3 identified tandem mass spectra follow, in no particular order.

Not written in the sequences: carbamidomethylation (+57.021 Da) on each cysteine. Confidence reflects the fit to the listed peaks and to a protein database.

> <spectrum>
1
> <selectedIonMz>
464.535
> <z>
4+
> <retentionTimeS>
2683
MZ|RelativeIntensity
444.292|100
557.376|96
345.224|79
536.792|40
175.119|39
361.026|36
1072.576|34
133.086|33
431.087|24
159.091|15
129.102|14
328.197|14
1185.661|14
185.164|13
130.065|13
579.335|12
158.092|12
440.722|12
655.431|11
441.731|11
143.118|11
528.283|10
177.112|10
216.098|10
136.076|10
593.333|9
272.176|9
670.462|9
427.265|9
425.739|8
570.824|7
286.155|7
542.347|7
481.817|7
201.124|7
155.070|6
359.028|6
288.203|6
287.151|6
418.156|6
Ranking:
  KKVWINTSDIILVGLR (prob. 99%)
Matched peaks:
  444.292 y4
  557.376 y5
  345.224 y3
  536.792 b9++
  175.119 y1
  1072.576 b9
  159.091 Imm-W
  129.102 b2++
  328.197 y3-NH3
  1185.661 b10
  158.092 y1-NH3
  655.431 b5
  528.283 b9-NH3++
  216.098 internal-NT
  593.333 b10++
  670.462 y6
  427.265 y4-NH3
  286.155 internal-VW
  542.347 b4
  288.203 y2
  418.156 internal-NTSD

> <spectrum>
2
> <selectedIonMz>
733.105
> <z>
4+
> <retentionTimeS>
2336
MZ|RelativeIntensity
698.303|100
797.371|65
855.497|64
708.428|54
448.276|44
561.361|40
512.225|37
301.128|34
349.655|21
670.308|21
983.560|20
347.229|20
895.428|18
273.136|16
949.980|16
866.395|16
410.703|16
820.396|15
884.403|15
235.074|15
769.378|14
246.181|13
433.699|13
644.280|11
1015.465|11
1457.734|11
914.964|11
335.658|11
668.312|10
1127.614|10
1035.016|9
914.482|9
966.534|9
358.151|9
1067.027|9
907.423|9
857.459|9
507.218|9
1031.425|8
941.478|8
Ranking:
  HYGPGWVSM(+15.99)ANAGKDTNGSQFFITTVK (prob. 99%)
Matched peaks:
  698.303 b6
  797.371 b7
  855.497 y7
  708.428 y6
  448.276 y4
  561.361 y5
  512.225 b5
  301.128 b2
  349.655 b6++
  670.308 a6
  983.560 y8
  347.229 y3
  273.136 a2
  949.980 y18++
  866.395 b8-H2O
  884.403 b8
  235.074 internal-SM(+15.99)
  769.378 a7
  246.181 y2
  433.699 b8-H2O++
  644.280 b12++
  1457.734 y13
  1127.614 y10
  1035.016 y20-CH4SO++
  966.534 y8-NH3
  358.151 b3
  1067.027 y20++
  507.218 b9-H2O++
  941.478 y18-NH3++

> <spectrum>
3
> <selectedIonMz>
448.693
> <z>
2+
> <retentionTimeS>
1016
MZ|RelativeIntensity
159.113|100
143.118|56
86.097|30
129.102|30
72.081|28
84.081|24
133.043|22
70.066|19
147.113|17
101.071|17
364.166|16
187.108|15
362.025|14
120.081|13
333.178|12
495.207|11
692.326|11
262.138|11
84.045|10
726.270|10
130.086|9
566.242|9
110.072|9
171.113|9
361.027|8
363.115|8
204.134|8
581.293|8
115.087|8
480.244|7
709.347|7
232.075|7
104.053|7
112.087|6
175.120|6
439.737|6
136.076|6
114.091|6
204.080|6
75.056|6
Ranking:
  GICAMCGK (prob. 99%)
Matched peaks:
  143.118 a2
  86.097 Imm-L/I
  129.102 y1-H2O
  84.081 Imm-K-NH3
  133.043 Imm-C(cam)
  147.113 y1
  364.166 y3
  187.108 y2-NH3
  495.207 y4
  726.270 y6
  130.086 y1-NH3
  566.242 y5
  171.113 b2
  363.115 internal-CAM
  204.134 y2
  104.053 Imm-M

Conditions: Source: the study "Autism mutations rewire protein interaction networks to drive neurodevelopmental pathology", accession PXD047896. Origin (species): Homo sapiens. Sample conditions: method: Orbitrap Fusion Lumos, label-free. Digestion: trypsin. Method used for fragmentation: HCD.